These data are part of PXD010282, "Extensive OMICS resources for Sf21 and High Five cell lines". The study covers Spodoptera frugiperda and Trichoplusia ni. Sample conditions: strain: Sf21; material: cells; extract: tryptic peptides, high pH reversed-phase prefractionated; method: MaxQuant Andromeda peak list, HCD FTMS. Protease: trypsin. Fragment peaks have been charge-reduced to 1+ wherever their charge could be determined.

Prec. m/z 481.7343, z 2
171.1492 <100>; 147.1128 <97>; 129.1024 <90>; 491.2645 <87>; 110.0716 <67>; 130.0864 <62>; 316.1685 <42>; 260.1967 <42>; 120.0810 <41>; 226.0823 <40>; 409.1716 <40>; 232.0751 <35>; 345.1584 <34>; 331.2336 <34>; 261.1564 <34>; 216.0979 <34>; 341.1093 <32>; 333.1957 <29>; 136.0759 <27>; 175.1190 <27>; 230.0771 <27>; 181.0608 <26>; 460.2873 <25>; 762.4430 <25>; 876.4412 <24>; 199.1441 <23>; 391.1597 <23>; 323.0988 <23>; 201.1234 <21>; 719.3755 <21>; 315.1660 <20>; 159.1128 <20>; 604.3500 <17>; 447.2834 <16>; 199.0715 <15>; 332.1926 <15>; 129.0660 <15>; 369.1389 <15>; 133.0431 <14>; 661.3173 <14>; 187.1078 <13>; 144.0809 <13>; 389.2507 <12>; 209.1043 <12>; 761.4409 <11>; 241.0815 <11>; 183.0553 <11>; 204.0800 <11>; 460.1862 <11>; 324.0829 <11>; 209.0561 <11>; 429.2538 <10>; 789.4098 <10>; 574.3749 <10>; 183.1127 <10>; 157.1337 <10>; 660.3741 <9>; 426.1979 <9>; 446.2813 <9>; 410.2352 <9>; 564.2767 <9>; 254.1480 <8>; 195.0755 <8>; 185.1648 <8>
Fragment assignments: 147.11 [y1 +K], 260.20 [y2 +L], 331.23 [y3 +A], 491.26 [y4 +C(cam)], 604.35 [y5 +I], 719.38 [y6 +D], 129.10 [y1-H2O], 130.09 [y1-NH3], 226.08 [b2-H2O], 341.11 [b3-H2O], 216.10 [a2], 345.16 [IC(cam)A internal], 460.19 [DIC(cam)A internal], 133.04 [imm. C(cam)]
ID: ENDIC(cam)ALK - 99%
Molecular formula: C39H67N11O15S; Mass error: +0.2 ppm; Share of listed intensity explained: 37%; Bond coverage: 6 of 7; Protein's organism: Spodoptera frugiperda; Measured neutral mass: 961.454 Da; Order not shown by the fragments: E1-N2